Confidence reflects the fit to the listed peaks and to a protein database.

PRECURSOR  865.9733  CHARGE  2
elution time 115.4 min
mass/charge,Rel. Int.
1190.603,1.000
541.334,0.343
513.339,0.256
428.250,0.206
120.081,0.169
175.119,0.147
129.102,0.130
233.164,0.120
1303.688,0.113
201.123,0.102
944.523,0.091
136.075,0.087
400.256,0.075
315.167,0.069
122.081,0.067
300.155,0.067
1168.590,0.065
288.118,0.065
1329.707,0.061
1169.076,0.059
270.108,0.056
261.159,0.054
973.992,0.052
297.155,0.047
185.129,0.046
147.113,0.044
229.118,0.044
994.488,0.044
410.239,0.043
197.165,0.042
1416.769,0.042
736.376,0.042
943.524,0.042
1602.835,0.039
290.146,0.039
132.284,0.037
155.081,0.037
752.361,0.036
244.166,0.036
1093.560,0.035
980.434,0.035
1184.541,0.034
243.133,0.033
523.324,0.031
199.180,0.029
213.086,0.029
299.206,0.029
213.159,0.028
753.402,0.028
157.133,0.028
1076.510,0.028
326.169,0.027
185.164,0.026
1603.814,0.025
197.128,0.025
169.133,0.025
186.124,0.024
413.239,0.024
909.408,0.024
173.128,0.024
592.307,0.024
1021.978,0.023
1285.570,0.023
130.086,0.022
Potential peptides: {"KGEIIPVEISVFEDR": "99%"}
Modifications: none; Formula: C78H127N19O25; Error: +4.0 ppm; Matched intensity: 65%; Bonds covered: 10 of 14; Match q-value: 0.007; Protein match: 50S ribosomal protein L11, chloroplastic (PANT1444_LOCUS13919, A0A7S0EY00); Precursor neutral mass: 1729.932 Da; Specificity: one end was not made by the enzyme; Stretches of unproven order: E8-I9, S10-E13
Matched peaks:
175.12 y1
290.15 y2
752.36 y6
994.49 y8
1093.56 y9
1190.60 y10
1303.69 y11
1416.77 y12
1602.84 y14
186.12 b2
315.17 b3
428.25 b4
541.33 b5
297.16 b3-H2O
410.24 b4-H2O
523.32 b5-H2O
400.26 a4
513.34 a5
169.13 int PV-CO
173.13 int IS-CO
197.13 int PV
201.12 int IS
229.12 int VE
243.13 int EI
300.16 int GEI
326.17 int PVE
413.24 int GEII
120.08 immonium F

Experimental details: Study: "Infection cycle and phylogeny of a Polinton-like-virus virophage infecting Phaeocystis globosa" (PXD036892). Conditions of this sample: method: Q Exactive HF. Proteolytic enzyme: trypsin. The peptide ions were fragmented by HCD.